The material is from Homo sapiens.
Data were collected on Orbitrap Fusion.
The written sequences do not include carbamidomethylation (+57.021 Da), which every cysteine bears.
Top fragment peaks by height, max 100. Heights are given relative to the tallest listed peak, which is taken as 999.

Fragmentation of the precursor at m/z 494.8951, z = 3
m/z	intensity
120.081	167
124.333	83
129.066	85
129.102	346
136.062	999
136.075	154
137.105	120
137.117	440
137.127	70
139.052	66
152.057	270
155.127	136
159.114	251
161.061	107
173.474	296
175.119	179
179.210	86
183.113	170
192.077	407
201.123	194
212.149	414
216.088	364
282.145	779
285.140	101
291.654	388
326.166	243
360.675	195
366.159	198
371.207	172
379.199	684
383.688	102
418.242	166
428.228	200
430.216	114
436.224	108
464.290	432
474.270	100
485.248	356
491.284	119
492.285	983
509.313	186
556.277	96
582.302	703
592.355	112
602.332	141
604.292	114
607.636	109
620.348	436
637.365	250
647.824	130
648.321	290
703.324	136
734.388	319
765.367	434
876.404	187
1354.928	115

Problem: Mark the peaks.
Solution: 155.13 y1 | 212.15 y2 | 428.23 y4 | 485.25 y5 | 582.30 y6 | 291.65 y6(2+) | 282.15 b2 | 379.20 b3 | 492.29 b4 | 620.35 b5 | 734.39 b6 | 137.12 y1-H2O | 326.17 y7-H3PO4(2+) | 765.37 y8-H3PO4 | 474.27 b4-H2O | 602.33 b5-H2O | 464.29 a4 | 592.36 a5

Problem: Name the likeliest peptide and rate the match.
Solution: R[+10.0083]DPLQNS[+79.9663]PGSEGK[+8.0142]
Estimated probability: 99%
Other contenders: -